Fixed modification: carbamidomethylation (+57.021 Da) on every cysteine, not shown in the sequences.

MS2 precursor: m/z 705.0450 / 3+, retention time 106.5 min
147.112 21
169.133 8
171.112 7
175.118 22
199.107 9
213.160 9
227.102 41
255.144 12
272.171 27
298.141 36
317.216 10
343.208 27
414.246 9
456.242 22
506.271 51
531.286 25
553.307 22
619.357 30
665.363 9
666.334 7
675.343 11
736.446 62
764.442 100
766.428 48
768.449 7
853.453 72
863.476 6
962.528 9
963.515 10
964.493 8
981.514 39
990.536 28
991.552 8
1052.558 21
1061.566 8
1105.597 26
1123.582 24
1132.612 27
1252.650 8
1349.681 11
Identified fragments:
ion	m/z
y1	175.118
y2	272.171
y3	343.208
y4	506.271
y5	619.357
y6	766.428
y7	853.453
y8	981.514
y9	1052.558
y10	1123.582
y11	1252.650
y12	1349.681
y12++	675.343
b2	171.112
b4	414.246
b7	665.363
b8	764.442
b10	990.536
b11	1061.566
b11++	531.286
b12	1132.612
y2-NH3	255.144
y8-H2O	963.515
y8-NH3	964.493
y12-H2O++	666.334
a8	736.446
PE-CO internal	199.107
PE internal	227.102
PEA internal	298.141
Rank 1: VASRPGPVPEAAQSFLYAPR, very high
Modifications: none | Precursor mass error: +0.7 ppm | Matched intensity: 84% | Backbone bonds with an ion: 15 of 19 | Protein: Myosin-14 (Myh14, Q6URW6) | Residues: 13-32 | Taxon: Mus musculus | Measured neutral mass: 2112.113 Da | Stretches of unproven order: V1-A2, S3-R4, P5-P7

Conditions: Sample: Mus musculus. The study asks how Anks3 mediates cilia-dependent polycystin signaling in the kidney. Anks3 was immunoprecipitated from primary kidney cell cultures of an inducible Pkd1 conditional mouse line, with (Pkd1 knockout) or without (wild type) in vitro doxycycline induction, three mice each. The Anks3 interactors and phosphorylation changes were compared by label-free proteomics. Proteolysis: trypsin. MS used: Q Exactive Plus.